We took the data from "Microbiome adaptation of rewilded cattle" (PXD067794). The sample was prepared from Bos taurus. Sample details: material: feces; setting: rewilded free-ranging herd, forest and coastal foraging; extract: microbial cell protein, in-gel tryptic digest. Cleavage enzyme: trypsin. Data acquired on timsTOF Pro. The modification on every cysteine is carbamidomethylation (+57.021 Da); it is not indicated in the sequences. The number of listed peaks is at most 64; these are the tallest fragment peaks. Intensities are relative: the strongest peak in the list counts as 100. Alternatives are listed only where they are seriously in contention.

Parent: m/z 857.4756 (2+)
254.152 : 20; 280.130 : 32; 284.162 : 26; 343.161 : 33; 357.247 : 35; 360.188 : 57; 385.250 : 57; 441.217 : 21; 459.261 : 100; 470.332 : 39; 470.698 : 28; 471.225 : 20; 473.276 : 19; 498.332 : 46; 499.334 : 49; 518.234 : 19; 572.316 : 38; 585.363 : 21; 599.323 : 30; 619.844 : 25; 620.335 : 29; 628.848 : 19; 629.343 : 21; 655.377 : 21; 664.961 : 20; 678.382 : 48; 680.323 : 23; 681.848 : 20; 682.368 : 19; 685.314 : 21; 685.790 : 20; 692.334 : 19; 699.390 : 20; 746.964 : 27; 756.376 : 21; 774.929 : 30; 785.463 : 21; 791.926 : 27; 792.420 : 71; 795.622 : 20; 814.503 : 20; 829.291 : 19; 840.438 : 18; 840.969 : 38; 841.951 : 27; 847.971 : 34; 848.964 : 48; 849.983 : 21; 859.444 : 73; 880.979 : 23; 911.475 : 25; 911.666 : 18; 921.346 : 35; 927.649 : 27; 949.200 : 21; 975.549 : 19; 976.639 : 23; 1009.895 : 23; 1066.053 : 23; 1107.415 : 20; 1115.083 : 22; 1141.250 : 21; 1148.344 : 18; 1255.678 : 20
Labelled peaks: 254.152 [b(3)-H2O], 343.161 [y(3)-NH3], 360.188 [y(3)], 385.250 [b(4)], 459.261 [y(4)], 470.332 [a(5)], 471.225 [internal LNEN], 498.332 [b(5)], 585.363 [b(6)], 785.463 [b(8)], 848.964 [precursor-NH3^2], 911.475 [y(8)-H2O], 1255.678 [b(12)]
Best match: IGTIISSLNENLVNNL
Conf.: 0.75
Observed mass: 1712.937 Da